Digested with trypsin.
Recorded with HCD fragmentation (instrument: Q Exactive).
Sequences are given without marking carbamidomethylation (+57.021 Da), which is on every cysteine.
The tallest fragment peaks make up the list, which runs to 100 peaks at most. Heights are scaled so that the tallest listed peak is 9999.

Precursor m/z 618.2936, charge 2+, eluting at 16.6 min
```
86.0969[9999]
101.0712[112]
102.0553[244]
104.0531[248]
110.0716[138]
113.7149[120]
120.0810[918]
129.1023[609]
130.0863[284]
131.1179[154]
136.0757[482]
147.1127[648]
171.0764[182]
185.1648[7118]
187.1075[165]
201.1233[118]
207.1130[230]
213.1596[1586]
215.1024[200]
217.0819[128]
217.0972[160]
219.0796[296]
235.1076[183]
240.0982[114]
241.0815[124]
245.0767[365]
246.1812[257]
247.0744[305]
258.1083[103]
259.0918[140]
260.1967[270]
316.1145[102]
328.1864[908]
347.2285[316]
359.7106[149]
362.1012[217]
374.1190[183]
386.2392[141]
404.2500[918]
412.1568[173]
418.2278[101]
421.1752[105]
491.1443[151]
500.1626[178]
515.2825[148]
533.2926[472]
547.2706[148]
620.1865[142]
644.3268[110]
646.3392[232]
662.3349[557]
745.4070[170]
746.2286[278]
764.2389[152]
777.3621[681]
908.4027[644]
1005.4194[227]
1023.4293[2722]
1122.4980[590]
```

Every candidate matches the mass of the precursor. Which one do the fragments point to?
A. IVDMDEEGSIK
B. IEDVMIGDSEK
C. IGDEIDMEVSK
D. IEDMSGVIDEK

A fits best. b and y ions matched to peaks: 12 for A, 2 for B, 2 for C and 2 for D.

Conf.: firm
Assigned peaks:
86.0969: immonium L/I
102.0553: immonium E
104.0531: immonium M
129.1023: y1-H2O
130.0863: y1-NH3
147.1127: y1
185.1648: a2
187.1075: int. VD-CO
201.1233: int. SI
213.1596: b2
215.1024: int. VD
217.0819: int. DE-CO
219.0796: int. DM-CO
241.0815: int. EE-H2O
245.0767: int. DE
247.0744: int. DM
259.0918: int. EE
260.1967: y2
316.1145: int. EEG
328.1864: b3
347.2285: y3
362.1012: int. DMD
374.1190: int. DEE
386.2392: y4-H2O
404.2500: y4
491.1443: int. DMDE
515.2825: y5-H2O
533.2926: y5
644.3268: y6-H2O
662.3349: y6
777.3621: y7
908.4027: y8
1005.4194: y9-H2O
1023.4293: y9
1122.4980: y10